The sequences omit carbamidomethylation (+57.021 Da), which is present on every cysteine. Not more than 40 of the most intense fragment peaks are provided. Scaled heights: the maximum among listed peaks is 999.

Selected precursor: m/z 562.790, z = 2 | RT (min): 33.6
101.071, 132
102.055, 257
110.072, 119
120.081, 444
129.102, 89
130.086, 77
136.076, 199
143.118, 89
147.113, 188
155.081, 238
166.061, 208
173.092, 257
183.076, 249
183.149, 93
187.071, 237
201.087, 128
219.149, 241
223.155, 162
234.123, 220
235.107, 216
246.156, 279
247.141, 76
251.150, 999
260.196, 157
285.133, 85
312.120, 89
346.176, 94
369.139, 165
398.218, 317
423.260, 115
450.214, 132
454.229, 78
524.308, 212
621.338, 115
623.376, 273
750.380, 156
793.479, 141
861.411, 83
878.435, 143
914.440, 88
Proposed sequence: VFQEFIDAR, 0.99
Elemental formula: C52H77N13O15
Calculated monoisotopic mass: 1123.5662 Da
Matched intensity: 25%
Bond coverage: 4 of 8
Measured neutral mass: 1123.565 Da
Annotation:
101.071 → immonium Q
102.055 → immonium E
120.081 → immonium F
219.149 → a2
246.156 → y2
247.141 → b2
621.338 → y5
750.380 → y6
861.411 → b7-18
878.435 → y7
Likely co-fragmented peptide: EAEGIVTYLK (2+), giving y1 147.113, b2 201.087, y2 260.196, y3 423.260, y4 524.308, y5 623.376, y7 793.479

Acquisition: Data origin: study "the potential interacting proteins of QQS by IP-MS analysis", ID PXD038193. The biological material was derived from Arabidopsis thaliana. Recorded for this sample: material: anthers; time: flower stage 12-15; genotype: wild type; extract: anti-FLAG immunoprecipitation. Digestion protease: trypsin. The measurements used LTQ as the mass spectrometer and HCD for fragmentation.